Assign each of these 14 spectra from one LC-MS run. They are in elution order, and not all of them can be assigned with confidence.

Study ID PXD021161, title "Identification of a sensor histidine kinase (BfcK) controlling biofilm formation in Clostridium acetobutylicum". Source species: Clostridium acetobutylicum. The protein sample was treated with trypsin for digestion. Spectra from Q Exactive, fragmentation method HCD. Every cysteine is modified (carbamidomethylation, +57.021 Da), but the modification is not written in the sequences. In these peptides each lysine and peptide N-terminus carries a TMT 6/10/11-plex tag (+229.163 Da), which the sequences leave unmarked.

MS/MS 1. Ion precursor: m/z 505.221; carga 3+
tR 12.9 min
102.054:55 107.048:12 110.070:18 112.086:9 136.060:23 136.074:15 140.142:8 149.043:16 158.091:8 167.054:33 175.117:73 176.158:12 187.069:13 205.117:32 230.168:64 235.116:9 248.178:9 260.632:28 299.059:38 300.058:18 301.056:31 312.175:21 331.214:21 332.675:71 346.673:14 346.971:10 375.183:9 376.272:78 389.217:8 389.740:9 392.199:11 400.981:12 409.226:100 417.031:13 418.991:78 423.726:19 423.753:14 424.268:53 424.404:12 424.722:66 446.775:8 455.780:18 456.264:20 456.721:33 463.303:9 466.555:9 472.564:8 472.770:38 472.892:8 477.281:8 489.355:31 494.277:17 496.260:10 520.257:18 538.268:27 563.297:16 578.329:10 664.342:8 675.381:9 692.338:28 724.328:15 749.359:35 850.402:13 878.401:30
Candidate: TYS[Phospho]EGEEPHR (confidence 0.99)
Marked peaks:
- y1, 175.117
- y2, 312.175
- y3, 409.226
- y3^2, 205.117
- y4, 538.268
- y6, 724.328
- b1, 331.214
- b2, 494.277
- y1-NH3, 158.091
- y3-NH3, 392.199
- y4-H2O, 520.257
- y4-H2O^2, 260.632
- b3-H3PO4, 563.297
- b4-H3PO4, 692.338
- b5-H3PO4, 749.359
- b6-H3PO4, 878.401
- immonium E, 102.054
- immonium H, 110.070
- immonium R-NH3, 112.086
- immonium Y, 136.074
- intact tag, 230.168

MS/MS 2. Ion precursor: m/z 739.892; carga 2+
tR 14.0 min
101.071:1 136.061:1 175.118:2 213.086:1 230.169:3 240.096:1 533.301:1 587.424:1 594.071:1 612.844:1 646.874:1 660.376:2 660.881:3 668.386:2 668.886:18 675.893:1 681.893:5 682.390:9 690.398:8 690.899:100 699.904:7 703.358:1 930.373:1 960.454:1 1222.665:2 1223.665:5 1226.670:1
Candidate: KY[Phospho]NTTASR (confidence 0.40); alternatively KYNTT[Phospho]ASR (confidence 0.15); alternatively KYNTTAS[Phospho]R (confidence 0.15); alternatively KYNT[Phospho]TASR (confidence 0.15)
The doubt is over which residue is modified.
Marked peaks (best match):
- y1, 175.118
- b1, 587.424
- parent-H3PO4^2, 690.899
- intact tag, 230.169

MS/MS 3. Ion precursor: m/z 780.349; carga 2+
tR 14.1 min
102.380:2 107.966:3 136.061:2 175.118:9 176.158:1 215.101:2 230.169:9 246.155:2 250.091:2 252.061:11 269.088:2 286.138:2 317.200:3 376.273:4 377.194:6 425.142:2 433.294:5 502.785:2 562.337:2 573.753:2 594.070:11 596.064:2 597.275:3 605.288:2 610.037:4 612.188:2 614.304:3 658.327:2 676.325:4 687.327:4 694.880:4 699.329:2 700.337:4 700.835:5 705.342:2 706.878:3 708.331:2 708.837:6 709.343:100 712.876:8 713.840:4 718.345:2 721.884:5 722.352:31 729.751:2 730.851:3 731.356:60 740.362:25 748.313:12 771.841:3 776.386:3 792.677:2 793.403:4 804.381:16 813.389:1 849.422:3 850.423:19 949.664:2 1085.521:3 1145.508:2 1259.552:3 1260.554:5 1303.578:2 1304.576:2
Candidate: SCQAQPTT[Phospho]MAR (confidence 0.50); alternatively SCQAQPT[Phospho]TMAR (confidence 0.45)
The doubt is over which residue is modified.
Marked peaks (best match):
- y1, 175.118
- y2, 246.155
- y3, 377.194
- b1, 317.200
- b3, 605.288
- b4, 676.325
- b5, 804.381
- y10-H3PO4, 1145.508
- b8-H3PO4, 1085.521
- a5, 776.386
- parent-H3PO4^2, 731.356
- intact tag, 230.169

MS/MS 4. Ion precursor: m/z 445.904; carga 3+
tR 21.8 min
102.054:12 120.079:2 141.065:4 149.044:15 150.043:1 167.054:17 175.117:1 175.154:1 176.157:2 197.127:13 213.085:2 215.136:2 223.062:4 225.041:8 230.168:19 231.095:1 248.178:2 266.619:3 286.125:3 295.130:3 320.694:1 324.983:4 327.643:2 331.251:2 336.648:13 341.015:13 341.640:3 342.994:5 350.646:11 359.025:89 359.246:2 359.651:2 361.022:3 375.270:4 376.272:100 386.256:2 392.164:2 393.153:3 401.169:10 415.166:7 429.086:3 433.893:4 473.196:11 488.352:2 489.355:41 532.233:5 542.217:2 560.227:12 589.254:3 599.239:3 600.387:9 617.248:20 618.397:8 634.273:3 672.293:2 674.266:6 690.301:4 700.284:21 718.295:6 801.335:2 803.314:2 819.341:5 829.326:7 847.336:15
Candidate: Y[Phospho]SGTEIK (confidence 0.99)
Marked peaks:
- y1, 376.272
- y2, 489.355
- y3, 618.397
- b1, 473.196
- b2, 560.227
- b3, 617.248
- b4, 718.295
- b5, 847.336
- y1-NH3, 359.246
- y3-H2O, 600.387
- b2-H2O, 542.217
- b3-H2O, 599.239
- b4-H2O, 700.284
- b5-H2O, 829.326
- a2, 532.233
- a3, 589.254
- a4, 690.301
- a5, 819.341
- TE-H2O internal, 213.085
- TE internal, 231.095
- immonium E, 102.054
- intact tag, 230.168

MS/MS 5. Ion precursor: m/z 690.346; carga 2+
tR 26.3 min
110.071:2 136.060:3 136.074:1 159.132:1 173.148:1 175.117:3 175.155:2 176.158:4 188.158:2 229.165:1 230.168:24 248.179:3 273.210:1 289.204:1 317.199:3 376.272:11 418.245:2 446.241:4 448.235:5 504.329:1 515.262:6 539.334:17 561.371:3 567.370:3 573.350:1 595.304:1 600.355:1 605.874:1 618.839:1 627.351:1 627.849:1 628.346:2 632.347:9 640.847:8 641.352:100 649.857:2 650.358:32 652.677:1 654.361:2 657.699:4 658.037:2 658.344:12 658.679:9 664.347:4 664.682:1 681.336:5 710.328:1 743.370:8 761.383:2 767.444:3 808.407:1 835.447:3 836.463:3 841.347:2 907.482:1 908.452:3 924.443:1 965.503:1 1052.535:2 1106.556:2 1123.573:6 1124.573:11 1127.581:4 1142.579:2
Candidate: SES[Phospho]IDYK (confidence 0.99)
Marked peaks:
- y1, 376.272
- y2, 539.334
- y3, 654.361
- y4, 767.444
- b1, 317.199
- b2, 446.241
- b5, 841.347
- y5-H3PO4, 836.463
- y6-H3PO4, 965.503
- b3-H3PO4, 515.262
- b4-H3PO4, 628.346
- b5-H3PO4, 743.370
- a1, 289.204
- a2, 418.245
- parent-H3PO4^2, 641.352
- parent-H2O^2, 681.336
- immonium Y, 136.074
- intact tag, 230.168

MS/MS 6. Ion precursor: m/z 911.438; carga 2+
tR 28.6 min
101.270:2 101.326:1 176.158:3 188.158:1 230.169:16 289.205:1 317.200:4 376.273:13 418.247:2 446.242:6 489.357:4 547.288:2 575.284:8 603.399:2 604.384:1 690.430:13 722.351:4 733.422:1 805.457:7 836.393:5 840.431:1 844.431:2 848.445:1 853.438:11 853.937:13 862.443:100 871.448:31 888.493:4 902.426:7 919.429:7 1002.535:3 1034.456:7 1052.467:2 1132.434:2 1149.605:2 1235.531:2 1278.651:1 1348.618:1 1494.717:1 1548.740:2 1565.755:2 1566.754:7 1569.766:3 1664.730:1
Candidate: SEEFNT[Phospho]DSNLK (confidence 0.99)
Marked peaks:
- y1, 376.273
- y2, 489.357
- y3, 603.399
- y4, 690.430
- y5, 805.457
- b1, 317.200
- b2, 446.242
- b3, 575.284
- b4, 722.351
- b5, 836.393
- b7, 1132.434
- y6-H3PO4, 888.493
- y7-H3PO4, 1002.535
- y8-H3PO4, 1149.605
- y9-H3PO4, 1278.651
- b6-H3PO4, 919.429
- b7-H3PO4, 1034.456
- b9-H3PO4, 1235.531
- b10-H3PO4, 1348.618
- a1, 289.205
- a2, 418.247
- a3, 547.288
- parent-H3PO4^2, 862.443
- parent-H2O^2, 902.426
- intact tag, 230.169

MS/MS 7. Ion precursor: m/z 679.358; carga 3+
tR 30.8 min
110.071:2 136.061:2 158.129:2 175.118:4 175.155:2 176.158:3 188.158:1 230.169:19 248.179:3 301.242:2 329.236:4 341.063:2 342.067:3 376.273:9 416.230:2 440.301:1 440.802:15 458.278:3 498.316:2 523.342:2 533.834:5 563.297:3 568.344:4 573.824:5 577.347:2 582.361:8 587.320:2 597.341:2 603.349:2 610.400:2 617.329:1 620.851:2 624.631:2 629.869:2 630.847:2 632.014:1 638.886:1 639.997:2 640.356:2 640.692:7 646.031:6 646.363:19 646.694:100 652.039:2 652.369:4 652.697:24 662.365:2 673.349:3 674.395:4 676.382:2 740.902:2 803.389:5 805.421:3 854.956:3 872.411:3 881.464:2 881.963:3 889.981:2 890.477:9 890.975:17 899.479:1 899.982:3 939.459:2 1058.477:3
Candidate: VEETDS[Phospho]ADKFK (confidence 0.98)
Marked peaks:
- y1, 376.273
- y2, 523.342
- y3^2, 440.802
- y4^2, 498.316
- y5^2, 533.834
- y6^2, 617.329
- b1, 329.236
- b2, 458.278
- b3, 587.320
- b5, 803.389
- y6-H3PO4^2, 568.344
- y8-H3PO4^2, 676.382
- y9-H3PO4^2, 740.902
- y10-H3PO4^2, 805.421
- b6-H3PO4, 872.411
- b8-H3PO4, 1058.477
- a1, 301.242
- parent-H3PO4^3, 646.694
- parent-H2O^3, 673.349
- intact tag, 230.169

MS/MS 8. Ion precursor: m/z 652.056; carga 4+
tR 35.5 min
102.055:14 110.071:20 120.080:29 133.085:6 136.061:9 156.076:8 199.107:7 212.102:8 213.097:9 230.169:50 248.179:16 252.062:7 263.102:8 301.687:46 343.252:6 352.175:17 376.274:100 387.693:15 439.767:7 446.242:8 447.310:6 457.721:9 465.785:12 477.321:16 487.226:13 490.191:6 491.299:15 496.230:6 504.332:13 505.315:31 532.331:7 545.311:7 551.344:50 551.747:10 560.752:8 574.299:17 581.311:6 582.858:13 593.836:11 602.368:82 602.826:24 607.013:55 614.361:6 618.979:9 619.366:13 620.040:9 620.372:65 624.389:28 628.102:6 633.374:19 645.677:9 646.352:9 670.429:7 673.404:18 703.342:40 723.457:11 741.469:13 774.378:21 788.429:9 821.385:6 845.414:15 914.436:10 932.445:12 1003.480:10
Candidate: SEQEAASALDNTGS[Phospho]FDAPEK (confidence 0.50); alternatively SEQEAASALDNT[Phospho]GSFDAPEK (confidence 0.40)
The doubt is over which residue is modified.
Marked peaks (best match):
- y1, 376.274
- y2, 505.315
- y3, 602.368
- y3^2, 301.687
- y4, 673.404
- y5, 788.429
- y7^2, 551.747
- b2, 446.242
- b3, 574.299
- b4, 703.342
- b5, 774.378
- b6, 845.414
- b7, 932.445
- b8, 1003.480
- b7-H2O, 914.436
- immonium E, 102.055
- immonium F, 120.080
- intact tag, 230.169

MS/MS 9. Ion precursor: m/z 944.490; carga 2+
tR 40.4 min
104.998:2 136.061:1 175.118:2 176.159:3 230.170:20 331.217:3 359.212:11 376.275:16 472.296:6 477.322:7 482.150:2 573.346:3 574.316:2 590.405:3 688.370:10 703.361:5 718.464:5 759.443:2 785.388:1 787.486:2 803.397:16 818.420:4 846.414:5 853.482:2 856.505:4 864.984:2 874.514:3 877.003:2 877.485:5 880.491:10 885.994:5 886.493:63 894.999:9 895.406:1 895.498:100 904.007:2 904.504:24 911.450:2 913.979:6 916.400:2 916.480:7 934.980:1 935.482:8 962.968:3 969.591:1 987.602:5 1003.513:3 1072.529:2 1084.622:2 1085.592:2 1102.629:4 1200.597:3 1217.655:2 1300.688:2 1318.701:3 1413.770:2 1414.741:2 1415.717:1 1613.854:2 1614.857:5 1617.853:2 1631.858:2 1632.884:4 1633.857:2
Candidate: ELTDDISS[Phospho]QLTK (confidence 0.98)
Marked peaks:
- y1, 376.275
- y2, 477.322
- y3, 590.405
- y4, 718.464
- y8, 1200.597
- b1, 359.212
- b2, 472.296
- b3, 573.346
- b4, 688.370
- b5, 803.397
- b6, 916.480
- b7, 1003.513
- y5-H3PO4, 787.486
- y6-H3PO4, 874.514
- y7-H3PO4, 987.602
- y8-H3PO4, 1102.629
- y9-H3PO4, 1217.655
- y10-H3PO4, 1318.701
- b5-H2O, 785.388
- b8-H3PO4, 1072.529
- a1, 331.217
- parent-H3PO4^2, 895.498
- parent-H2O^2, 935.482
- intact tag, 230.170

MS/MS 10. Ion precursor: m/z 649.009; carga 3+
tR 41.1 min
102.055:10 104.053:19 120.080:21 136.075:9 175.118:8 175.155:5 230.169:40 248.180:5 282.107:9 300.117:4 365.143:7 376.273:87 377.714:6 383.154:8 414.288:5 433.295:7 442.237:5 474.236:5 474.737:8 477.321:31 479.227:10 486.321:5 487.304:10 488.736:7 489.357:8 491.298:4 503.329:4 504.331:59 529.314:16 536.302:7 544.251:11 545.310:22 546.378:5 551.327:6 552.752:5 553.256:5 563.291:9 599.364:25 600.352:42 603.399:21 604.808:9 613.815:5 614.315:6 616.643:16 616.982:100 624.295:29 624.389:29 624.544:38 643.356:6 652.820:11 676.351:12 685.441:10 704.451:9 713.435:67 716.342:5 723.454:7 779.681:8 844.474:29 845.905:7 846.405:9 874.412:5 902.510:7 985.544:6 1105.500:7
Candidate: AIDAIMTT[Phospho]DTVQK (confidence 0.75); alternatively AIDAIMT[Phospho]TDTVQK (confidence 0.15); alternatively AIDAIMTTDT[Phospho]VQK (confidence 0.05)
The doubt is over which residue is modified.
Marked peaks (best match):
- y1, 376.273
- y2, 504.331
- y3, 603.399
- y4, 704.451
- b2, 414.288
- b3, 529.314
- b4, 600.352
- b5, 713.435
- b6, 844.474
- y2-H2O, 486.321
- y2-NH3, 487.304
- y6-H3PO4, 902.510
- a5, 685.441
- immonium M, 104.053
- intact tag, 230.169

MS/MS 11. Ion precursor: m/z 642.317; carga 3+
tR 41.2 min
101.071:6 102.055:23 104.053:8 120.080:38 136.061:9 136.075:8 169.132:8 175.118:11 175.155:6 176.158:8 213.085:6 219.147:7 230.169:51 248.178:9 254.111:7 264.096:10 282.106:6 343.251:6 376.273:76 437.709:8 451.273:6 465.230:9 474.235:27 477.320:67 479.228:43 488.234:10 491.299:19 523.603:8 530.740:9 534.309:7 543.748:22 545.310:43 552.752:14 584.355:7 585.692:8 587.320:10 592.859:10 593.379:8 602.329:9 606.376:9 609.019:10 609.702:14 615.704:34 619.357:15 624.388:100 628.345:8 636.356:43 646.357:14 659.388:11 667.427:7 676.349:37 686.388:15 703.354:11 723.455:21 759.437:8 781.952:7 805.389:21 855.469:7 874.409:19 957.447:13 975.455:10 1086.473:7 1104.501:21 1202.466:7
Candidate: TVDMES[Phospho]TEVFTK (confidence 0.95)
Marked peaks:
- y1, 376.273
- y2, 477.320
- y3, 624.388
- y4, 723.455
- b3, 545.310
- b4, 676.349
- b5, 805.389
- b8, 1202.466
- y3-H2O, 606.376
- b6-H3PO4, 874.409
- b7-H3PO4, 975.455
- b8-H3PO4, 1104.501
- immonium E, 102.055
- immonium M, 104.053
- immonium F, 120.080
- intact tag, 230.169

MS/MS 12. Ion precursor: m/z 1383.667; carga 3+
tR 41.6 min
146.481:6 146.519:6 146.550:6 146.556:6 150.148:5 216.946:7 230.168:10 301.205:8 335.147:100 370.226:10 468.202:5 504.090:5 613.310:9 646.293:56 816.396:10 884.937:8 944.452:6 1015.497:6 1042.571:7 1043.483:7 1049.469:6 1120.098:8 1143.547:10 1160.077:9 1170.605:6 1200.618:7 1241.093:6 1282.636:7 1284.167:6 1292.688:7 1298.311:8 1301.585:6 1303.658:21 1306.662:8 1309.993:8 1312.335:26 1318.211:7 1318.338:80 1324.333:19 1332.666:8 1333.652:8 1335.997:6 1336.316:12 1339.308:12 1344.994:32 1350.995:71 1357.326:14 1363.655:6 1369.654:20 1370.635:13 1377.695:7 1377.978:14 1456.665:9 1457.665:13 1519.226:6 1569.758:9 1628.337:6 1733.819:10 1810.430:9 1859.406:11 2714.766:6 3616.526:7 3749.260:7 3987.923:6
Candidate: AS[Phospho]NES[Phospho]TITTTNKVVGSAHYLSPEQAQGIPVDCR (confidence 0.30); alternatively AS[Phospho]NEST[Phospho]ITTTNKVVGSAHYLSPEQAQGIPVDCR (confidence 0.25); alternatively AS[Phospho]NESTIT[Phospho]TTNKVVGSAHYLSPEQAQGIPVDCR (confidence 0.10); alternatively AS[Phospho]NESTITTT[Phospho]NKVVGSAHYLSPEQAQGIPVDCR (confidence 0.10)
The doubt is over which residue is modified.
Marked peaks (best match):
- y2, 335.147
- y5, 646.293
- y7, 816.396
- y8, 944.452
- y9, 1015.497
- y10, 1143.547
- y12, 1369.654
- y13, 1456.665
- y14, 1569.758
- y23^2, 1377.695
- b1, 301.205
- b2, 468.202
- b2-H3PO4, 370.226
- b4-H3PO4, 613.310
- b12-H3PO4^2, 884.937
- b18-H3PO4^2, 1160.077
- parent-H3PO4^3, 1350.995
- parent-NH3^3, 1377.978
- intact tag, 230.168
- y13+i, 1457.665

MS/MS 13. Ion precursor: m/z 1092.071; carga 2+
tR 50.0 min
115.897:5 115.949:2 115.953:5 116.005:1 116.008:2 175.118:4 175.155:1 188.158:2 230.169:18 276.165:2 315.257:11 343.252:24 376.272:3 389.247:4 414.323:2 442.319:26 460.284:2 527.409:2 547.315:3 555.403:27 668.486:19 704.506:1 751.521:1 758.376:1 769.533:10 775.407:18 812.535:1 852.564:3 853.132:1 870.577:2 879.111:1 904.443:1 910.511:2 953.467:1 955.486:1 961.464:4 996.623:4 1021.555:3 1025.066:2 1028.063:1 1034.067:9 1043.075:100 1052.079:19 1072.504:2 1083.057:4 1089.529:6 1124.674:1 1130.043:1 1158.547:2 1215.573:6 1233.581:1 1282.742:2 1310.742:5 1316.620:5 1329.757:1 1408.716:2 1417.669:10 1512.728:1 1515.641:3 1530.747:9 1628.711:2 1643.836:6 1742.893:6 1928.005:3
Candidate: IVIITTGS[Phospho]QGEPMSALTR (confidence 0.98)
Marked peaks:
- y1, 175.118
- y2, 276.165
- y3, 389.247
- y4, 460.284
- y5, 547.315
- y7, 775.407
- y8, 904.443
- y9, 961.464
- y10, 1089.529
- y14, 1515.641
- y15, 1628.711
- b1, 343.252
- b2, 442.319
- b3, 555.403
- b4, 668.486
- b5, 769.533
- b6, 870.577
- b11, 1408.716
- y7-NH3, 758.376
- y10-NH3, 1072.504
- y11-H3PO4, 1158.547
- y12-H3PO4, 1215.573
- y13-H3PO4, 1316.620
- y14-H3PO4, 1417.669
- y15-H3PO4, 1530.747
- y16-H3PO4, 1643.836
- y17-H3PO4, 1742.893
- b5-H2O, 751.521
- b6-H2O, 852.564
- b8-H3PO4, 996.623
- b9-H3PO4, 1124.674
- b11-H3PO4, 1310.742
- a1, 315.257
- a2, 414.323
- a3, 527.409
- parent-H3PO4^2, 1043.075
- parent-H2O^2, 1083.057
- intact tag, 230.169

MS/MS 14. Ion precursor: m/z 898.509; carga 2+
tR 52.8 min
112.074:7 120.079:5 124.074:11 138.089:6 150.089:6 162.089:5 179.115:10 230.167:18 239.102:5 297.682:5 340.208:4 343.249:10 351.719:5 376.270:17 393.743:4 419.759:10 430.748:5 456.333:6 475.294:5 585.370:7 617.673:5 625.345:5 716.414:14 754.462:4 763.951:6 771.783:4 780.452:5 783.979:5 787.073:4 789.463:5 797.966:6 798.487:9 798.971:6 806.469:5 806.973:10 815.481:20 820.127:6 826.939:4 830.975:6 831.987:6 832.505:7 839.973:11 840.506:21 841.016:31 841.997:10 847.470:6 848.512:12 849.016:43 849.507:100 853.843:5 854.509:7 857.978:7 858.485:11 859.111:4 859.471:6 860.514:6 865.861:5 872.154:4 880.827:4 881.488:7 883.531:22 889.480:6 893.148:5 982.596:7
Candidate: LIEMVPEIVS[Phospho]K (confidence 0.98)
Marked peaks:
- y1, 376.270
- b1, 343.249
- b2, 456.333
- b3, 585.370
- b4, 716.414
- b5, 815.481
- y5-H3PO4^2, 393.743
- y6-H3PO4, 883.531
- y7-H3PO4, 982.596
- parent-H3PO4^2, 849.507
- parent-H2O^2, 889.480
- intact tag, 230.167